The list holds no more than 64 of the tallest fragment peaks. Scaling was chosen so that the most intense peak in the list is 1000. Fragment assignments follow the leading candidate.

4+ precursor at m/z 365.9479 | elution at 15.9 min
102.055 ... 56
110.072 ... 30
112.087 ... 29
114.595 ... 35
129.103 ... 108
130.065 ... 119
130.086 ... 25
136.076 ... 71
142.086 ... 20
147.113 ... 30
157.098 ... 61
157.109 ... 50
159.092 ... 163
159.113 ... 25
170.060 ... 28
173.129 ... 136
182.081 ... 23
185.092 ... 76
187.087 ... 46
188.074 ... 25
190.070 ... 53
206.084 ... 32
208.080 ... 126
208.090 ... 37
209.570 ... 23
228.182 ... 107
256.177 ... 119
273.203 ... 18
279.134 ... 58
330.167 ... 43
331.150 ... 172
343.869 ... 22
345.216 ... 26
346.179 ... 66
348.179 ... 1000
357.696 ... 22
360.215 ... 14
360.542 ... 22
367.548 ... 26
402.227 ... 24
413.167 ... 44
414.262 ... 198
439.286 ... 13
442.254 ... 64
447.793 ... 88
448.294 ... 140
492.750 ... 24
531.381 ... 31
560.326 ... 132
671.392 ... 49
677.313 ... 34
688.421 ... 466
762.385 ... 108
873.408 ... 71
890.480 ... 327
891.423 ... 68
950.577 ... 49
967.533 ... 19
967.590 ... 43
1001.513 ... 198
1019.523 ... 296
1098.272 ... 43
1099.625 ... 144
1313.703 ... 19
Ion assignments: 102.055 = imm E, 112.087 = imm R-NH3, 129.103 = y1-H2O, 130.086 = y1-NH3, 147.113 = y1, 159.092 = imm W, 228.182 = a2, 256.177 = b2, 402.227 = y7++, 414.262 = a3, 442.254 = b3, 671.392 = y6-NH3, 688.421 = y6, 890.480 = y8, 1001.513 = y9-H2O, 1019.523 = y9
Possible identities:
1) RVWESDTRGRAK (prob. 0.99)
Mods: none; Share of listed intensity explained: 39%; Bond coverage: 6 of 11; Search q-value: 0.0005; Observed mass: 1459.762 Da; Order taken from the database: R1-V2, T7-A11

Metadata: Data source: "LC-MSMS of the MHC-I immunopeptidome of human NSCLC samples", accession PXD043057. The sample was taken from Homo sapiens. The sample: material: lung tumor tissue; clinical group: non-small cell lung carcinoma; extract: MHC class I immunoprecipitation (W6/32), eluted peptides. The peptides went into the measurement without being digested by a protease. Recorded on orbitrap.